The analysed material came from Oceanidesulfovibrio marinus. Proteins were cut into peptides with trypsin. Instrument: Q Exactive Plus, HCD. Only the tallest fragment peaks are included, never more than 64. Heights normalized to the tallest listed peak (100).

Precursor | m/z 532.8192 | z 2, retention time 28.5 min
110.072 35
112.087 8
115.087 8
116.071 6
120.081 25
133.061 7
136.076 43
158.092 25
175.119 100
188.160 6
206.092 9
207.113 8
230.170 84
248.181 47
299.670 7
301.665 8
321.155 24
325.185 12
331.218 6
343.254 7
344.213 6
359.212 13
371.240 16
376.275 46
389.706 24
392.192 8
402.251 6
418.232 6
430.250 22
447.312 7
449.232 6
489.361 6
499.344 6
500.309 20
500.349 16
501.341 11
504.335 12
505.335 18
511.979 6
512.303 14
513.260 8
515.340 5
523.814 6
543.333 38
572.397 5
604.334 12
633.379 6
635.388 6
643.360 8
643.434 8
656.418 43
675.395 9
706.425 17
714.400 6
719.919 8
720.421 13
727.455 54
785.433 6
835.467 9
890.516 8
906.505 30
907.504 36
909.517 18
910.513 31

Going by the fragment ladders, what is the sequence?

Precursor neutral mass is 1063.624 Da (m/z 532.8192, charge state 2+).

y fragments, read from the C-terminus, starting with one water and one proton (19.018):
y1 175.119: +156.101 = R
y(n) 635.388: +460.269 = a gap of unknown composition
y(n) 706.425: +71.037 = A
Interval from the last y ion to the full peptide (MH+): 358.21 = E with the terminal +229.16

b series read N-terminus first; origin at a proton (1.007):
b1 359.212: +358.205 = E with the terminal +229.16
b2 430.250: +71.038 = A
b3 543.333: +113.083 = L/I
b4 656.418: +113.085 = L/I
b5 727.455: +71.037 = A
b6 890.516: +163.061 = Y
Step from the final b ion to the whole peptide (MH+ - H2O): 156.10 = R

Spectrum assigned to (+229.16)-EAILAYR (calc. 1063.623 Da). The masses do not tell L from I, so that choice is not read from the ladders.

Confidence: confident
Assigned peaks: y1 at 175.119; intact tag at 230.170; b5 at 727.455; b4 at 656.418; imm(Y) at 136.076; b3 at 543.333; y1-NH3 at 158.092; y2-NH3 at 321.155; b2 at 430.250; y6 at 706.425; b1 at 359.212; imm(R-NH3) at 112.087; b6 at 890.516; y3-NH3 at 392.192; y5 at 635.388; a1 at 331.218; a2 at 402.251; precursor-H2O^2+ at 523.814; a3 at 515.340